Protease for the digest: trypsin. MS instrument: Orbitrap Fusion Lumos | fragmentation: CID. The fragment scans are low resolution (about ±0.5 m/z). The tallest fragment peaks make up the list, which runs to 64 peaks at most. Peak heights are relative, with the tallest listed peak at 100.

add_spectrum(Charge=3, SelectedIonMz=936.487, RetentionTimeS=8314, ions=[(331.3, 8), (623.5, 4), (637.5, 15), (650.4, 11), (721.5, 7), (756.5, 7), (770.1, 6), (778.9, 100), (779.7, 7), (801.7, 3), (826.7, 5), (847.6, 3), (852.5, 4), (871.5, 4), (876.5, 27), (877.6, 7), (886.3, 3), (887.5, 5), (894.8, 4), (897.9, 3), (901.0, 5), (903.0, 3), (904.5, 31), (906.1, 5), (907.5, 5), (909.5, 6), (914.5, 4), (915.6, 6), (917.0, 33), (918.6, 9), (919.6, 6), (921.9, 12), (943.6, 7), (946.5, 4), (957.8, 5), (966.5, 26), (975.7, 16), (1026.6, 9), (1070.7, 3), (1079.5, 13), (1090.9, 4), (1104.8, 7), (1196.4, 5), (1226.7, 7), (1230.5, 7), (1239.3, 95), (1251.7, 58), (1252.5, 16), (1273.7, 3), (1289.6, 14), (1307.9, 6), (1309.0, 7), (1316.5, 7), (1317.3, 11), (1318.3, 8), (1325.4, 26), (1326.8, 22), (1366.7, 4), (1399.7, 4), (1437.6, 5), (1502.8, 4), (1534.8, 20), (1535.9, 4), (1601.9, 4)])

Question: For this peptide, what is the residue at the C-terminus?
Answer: R, that is, arginine.

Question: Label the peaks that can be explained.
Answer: 778.9 = b10^2 | 1239.3 = y19^2 | 1251.7 = y10 | 917.0 = b12^2 | 876.5 = y7 | 966.5 = b13^2 | 1534.8 = y13 | 975.7 = y8 | 637.5 = b7^2 | 1079.5 = b15^2 | 1317.3 = b19^2 | 650.4 = y5 | 1026.6 = y15^2 | 331.3 = b1 | 756.5 = b5 | 721.5 = b9^2 | 877.6 = y7 M+1 | 1104.8 = y9 | 1437.6 = y12 | 852.5 = b11^2 | 1366.7 = y11 | 1535.9 = y13 M+1 | 1273.7 = b7 | 1070.7 = b15-H2O^2

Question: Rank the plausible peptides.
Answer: [+229.1629]-TPAQEC[+57.0215]K[+229.1629]PADFEVPETFLNR
Conf.: 0.99